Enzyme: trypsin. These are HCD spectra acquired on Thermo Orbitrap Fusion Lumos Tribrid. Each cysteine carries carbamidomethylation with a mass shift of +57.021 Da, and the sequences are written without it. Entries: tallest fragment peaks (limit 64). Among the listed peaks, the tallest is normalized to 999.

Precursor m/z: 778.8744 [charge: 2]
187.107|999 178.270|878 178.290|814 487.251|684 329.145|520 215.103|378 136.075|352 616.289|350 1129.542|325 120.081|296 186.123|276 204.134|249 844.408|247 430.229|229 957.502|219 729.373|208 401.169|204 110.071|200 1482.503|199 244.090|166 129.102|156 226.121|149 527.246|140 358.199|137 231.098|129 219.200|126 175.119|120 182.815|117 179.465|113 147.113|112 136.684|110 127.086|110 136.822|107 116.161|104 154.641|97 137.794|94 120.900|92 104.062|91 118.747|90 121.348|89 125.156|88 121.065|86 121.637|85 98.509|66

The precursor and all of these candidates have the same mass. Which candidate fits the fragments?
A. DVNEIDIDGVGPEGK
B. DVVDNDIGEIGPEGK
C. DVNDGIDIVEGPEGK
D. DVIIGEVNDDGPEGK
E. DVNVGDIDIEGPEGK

Answer: E
Tally of matched b and y ions: 6 for A, 6 for B, 7 for C, 5 for D and 11 for E.

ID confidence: 0.99
Labelled peaks:
y1-H2O	129.102
y1	147.113
y2-H2O	186.123
a2	187.107
y2	204.134
b2	215.103
b3	329.145
GDID internal	401.169
y4	430.229
y5	487.251
y6	616.289
y7	729.373
y8	844.408
y9	957.502
y11	1129.542